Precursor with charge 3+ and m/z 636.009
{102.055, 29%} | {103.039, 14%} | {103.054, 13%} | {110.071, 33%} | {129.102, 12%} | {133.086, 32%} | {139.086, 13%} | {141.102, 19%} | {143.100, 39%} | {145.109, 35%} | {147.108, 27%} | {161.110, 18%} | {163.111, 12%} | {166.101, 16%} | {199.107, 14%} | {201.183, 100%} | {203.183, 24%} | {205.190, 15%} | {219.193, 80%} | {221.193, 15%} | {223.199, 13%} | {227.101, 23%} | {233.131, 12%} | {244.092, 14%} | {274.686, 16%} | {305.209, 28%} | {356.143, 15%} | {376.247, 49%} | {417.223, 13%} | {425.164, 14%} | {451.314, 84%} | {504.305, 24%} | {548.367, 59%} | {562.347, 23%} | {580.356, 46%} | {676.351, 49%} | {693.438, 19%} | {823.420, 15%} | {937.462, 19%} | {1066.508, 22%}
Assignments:
y_1: 451.314
y_2: 580.356
y_3: 693.438
b_1: 376.247
b_2: 504.305
b_4: 676.351
b_5: 823.420
b_6: 937.462
b_7: 1066.508
y_2-H2O: 562.347
immonium E: 102.055
tag ion: 305.209
Proposed peptide: (itraq8)-AQGDFNEFIEK(itraq8)
ID confidence: confident, 99%
Modifications: an iTRAQ 8-plex tag on the N-terminus and an iTRAQ 8-plex tag on K11; Chemical formula: C72[13C]14H132N20[15N]2O26; Theoretical neutral mass: 1905.0094 Da; Bonds covered: 9 of 10; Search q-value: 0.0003; From protein: Neuropeptide-like 2 (Nplp2, Q9VU58); Protein's organism: Drosophila melanogaster; Order not shown by the fragments: G3-D4

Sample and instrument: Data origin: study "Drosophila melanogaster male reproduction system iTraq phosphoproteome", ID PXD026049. Source species: Drosophila melanogaster. Experimental condition: material: male reproductive system (testis, accessory gland, ejaculatory duct, ejaculatory bulb); extract: TiO2 phosphopeptide enrichment; mixed conditions: Wolbachia wMel-infected and uninfected males, 3 replicates each. Proteolytic enzyme: trypsin. Instrument: Q Exactive HF, HCD.